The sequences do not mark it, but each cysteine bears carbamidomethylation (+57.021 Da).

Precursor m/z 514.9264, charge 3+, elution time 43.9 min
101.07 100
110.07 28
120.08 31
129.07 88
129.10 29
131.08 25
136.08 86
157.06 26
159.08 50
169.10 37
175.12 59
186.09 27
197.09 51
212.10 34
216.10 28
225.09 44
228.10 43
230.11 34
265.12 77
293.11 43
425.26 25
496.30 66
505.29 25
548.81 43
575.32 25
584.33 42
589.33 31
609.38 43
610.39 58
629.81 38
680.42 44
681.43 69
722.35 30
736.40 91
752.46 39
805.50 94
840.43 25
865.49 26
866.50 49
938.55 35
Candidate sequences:
#1 VGQGFDVHQLTEGR - good
Modified residues: none; Formula: C66H103N21O22; Monoisotopic mass: 1541.7587 Da; Error: -0.8 ppm; Intensity explained: 20%; Backbone bonds with an ion: 5 of 13; Neutral mass: 1541.757 Da
Matched peaks:
101.07 100 imm(Q)
110.07 28 imm(H)
120.08 31 imm(F)
129.07 88 ?
129.10 29 a2
131.08 25 ?
136.08 86 ?
157.06 26 ?
159.08 50 ?
169.10 37 ?
175.12 59 y1
186.09 27 ?
197.09 51 ?
212.10 34 ?
216.10 28 ?
225.09 44 ?
228.10 43 ?
230.11 34 ?
265.12 77 ?
293.11 43 ?
425.26 25 ?
496.30 66 ?
505.29 25 ?
548.81 43 ?
575.32 25 y5
584.33 42 ?
589.33 31 ?
609.38 43 ?
610.39 58 ?
629.81 38 y11++
680.42 44 ?
681.43 69 ?
722.35 30 y13++
736.40 91 ?
752.46 39 ?
805.50 94 ?
840.43 25 y7
865.49 26 ?
866.50 49 ?
938.55 35 ?

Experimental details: Species sampled: Cohnella sp. The sample: strain: 56 VKM B-36720; genome: JAZDQE000000000; material: culture supernatant (secretome); extract: in-gel tryptic digest. For digestion, trypsin was used. Tandem mass spectra were obtained on Q Exactive HF by means of HCD fragmentation.